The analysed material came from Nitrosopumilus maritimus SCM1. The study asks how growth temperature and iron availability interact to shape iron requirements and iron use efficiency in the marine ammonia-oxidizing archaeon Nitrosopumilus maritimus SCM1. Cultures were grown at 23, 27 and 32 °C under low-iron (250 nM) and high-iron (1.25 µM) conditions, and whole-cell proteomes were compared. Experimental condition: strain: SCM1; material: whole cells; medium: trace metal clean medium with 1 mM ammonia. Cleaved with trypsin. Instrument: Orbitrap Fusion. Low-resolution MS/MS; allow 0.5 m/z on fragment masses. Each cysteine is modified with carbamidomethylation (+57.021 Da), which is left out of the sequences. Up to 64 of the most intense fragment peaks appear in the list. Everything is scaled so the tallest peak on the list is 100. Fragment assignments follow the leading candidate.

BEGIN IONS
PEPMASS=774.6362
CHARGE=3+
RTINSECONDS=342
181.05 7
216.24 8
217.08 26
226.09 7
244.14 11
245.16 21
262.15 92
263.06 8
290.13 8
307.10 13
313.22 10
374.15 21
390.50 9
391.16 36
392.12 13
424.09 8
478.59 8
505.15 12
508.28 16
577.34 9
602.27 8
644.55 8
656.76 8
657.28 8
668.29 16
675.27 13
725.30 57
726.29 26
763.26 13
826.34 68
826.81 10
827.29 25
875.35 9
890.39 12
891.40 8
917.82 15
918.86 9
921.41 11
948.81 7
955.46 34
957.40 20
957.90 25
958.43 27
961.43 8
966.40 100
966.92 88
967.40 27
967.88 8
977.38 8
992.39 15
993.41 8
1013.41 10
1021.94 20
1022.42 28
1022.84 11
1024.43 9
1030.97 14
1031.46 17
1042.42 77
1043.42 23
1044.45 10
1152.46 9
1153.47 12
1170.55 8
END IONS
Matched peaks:
- y2, 307.10
- y4, 508.28
- y5, 668.29
- y6, 725.30
- y7, 826.34
- y8, 955.46
- y9, 1042.42
- y10, 1170.55
- y15²⁺, 917.82
- y16²⁺, 966.40
- y17²⁺, 1030.97
- b2, 262.15
- b3, 391.16
- b8, 992.39
- b9, 1152.46
- y2-NH3, 290.13
- y9-H2O, 1024.43
- y10-NH3, 1153.47
- y11-H2O²⁺, 656.76
- y16-H2O²⁺, 957.40
- y17-H2O²⁺, 1021.94
- b2-H2O, 244.14
- b2-NH3, 245.16
- b3-NH3, 374.15
- b3 13C, 392.12
- y6 13C, 726.29
- b8 13C, 993.41
- y9 13C, 1043.42
Top candidate: FNEPSKCECQSETGCSNCK 0.99
PTMs: only the fixed ones
Formula: C89H140N28O37S4
Monoisotopic mass: 2320.8817 Da
Matched intensity: 60%
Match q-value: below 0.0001
Source protein: DNA-directed RNA polymerase subunit Rpo3 (rpo3, A9A5C5)
Residues: 84-102
Protein's organism: Nitrosopumilus maritimus
Measured neutral mass: 2320.887 Da